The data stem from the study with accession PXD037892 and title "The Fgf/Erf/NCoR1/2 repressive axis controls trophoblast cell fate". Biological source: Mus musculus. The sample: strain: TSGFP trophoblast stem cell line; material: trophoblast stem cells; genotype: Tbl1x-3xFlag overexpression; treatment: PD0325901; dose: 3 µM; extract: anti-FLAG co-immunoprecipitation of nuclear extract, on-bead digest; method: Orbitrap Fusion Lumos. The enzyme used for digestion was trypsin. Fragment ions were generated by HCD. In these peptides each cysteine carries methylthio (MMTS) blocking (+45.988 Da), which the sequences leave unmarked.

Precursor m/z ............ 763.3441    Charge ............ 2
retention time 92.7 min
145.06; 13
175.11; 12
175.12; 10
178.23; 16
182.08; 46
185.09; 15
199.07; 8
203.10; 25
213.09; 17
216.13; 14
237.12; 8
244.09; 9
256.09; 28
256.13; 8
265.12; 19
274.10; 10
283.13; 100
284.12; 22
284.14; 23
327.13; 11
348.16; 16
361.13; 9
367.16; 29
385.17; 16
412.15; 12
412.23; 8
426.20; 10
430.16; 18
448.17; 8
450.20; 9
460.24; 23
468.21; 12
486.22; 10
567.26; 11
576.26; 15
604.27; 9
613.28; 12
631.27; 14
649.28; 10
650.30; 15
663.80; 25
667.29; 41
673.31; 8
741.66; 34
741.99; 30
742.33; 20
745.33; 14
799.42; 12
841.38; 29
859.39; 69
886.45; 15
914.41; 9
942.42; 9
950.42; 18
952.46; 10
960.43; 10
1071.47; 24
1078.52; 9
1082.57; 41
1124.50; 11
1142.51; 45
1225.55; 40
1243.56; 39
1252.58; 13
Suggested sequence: GSESSKPWPDATTY
Match confidence: 99%
Alternatives: -
Formula: C67H96N16O25 | Mass error: +0.3 ppm | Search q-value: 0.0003 | Precursor neutral mass: 1524.674 Da | Cleavage: one end was not made by the enzyme | Order taken from the database: G1-S2, P9-D10
Fragment ions:
y2	283.13
b8	859.39
y1	182.08
b11	1142.51
y6	667.29
b12-H2O	1225.55
b12	1243.56
b8-H2O	841.38
b3-H2O	256.09
b13-H2O++	663.80
int. TT	203.10
b10	1071.47
int. PW	284.14
int. PDA	284.12
y2-H2O	265.12
b5-H2O	430.16
y8	950.42
int. PD	213.09
int. PDAT	385.17
int. PD-CO	185.09
b6	576.26
int. SK	216.13
y11	1252.58
b2	145.06
b12-H2O++	613.28
int. TT-CO	175.11
b11-H2O	1124.50
int. PWPDA	567.26
y6-H2O	649.28
b3	274.10
int. PDATT	486.22
y9	1078.52
b4	361.13
b5	448.17
b7	673.31
int. KPW	412.23